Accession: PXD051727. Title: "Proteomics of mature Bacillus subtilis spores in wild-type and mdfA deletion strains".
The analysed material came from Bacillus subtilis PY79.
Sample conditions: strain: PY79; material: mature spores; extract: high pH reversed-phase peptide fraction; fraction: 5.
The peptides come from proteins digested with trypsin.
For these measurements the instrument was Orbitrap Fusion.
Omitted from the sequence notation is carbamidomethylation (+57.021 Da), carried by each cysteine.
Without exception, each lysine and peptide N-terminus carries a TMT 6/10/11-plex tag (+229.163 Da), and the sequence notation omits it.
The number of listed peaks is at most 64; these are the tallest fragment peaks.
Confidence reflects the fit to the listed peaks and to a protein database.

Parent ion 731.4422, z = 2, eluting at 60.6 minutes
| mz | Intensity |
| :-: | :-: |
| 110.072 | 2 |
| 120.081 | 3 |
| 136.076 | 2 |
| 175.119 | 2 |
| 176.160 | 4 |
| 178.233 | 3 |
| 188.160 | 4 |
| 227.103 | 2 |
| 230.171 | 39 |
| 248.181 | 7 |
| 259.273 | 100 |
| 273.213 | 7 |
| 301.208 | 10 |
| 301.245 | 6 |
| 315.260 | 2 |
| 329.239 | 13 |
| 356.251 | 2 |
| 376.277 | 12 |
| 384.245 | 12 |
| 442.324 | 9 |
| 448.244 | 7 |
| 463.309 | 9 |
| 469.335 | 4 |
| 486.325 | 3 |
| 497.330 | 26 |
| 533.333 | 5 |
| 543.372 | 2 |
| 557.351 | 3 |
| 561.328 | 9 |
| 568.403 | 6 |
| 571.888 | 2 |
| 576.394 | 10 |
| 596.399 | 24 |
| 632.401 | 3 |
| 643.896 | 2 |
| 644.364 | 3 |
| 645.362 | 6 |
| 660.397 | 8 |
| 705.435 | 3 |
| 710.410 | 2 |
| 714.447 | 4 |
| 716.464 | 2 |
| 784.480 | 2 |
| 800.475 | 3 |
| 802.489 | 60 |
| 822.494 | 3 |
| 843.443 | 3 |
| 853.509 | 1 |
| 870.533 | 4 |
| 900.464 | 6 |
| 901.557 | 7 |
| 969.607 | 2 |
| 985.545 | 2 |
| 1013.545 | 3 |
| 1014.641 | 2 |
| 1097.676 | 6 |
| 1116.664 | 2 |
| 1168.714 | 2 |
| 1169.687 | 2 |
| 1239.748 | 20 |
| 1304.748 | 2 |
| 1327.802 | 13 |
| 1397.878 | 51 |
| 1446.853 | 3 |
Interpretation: AM[Oxidation]LVPELSK - 99%
Modifications: oxidation on M2 | Error: +1.4 ppm | Matched intensity: 45% | Backbone bonds with an ion: 8 of 8 | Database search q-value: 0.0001 | From protein: Homoserine kinase (thrB, P04948) | Residues: 231-239 | Precursor neutral mass: 1460.870 Da
Peak assignments:
- whole tag, 230.17
- a1, 273.21
- b1, 301.21
- y1, 376.28
- b2-CH4SO, 384.25
- b2, 448.24
- y2, 463.31
- b3-CH4SO, 497.33
- a3, 533.33
- b3, 561.33
- y3, 576.39
- b4-CH4SO, 596.40
- a4, 632.40
- b4, 660.40
- y4, 705.44
- y5-H2O, 784.48
- y5, 802.49
- b6-CH4SO, 822.49
- y6, 901.56
- y7, 1014.64
- y8-CH4SO, 1097.68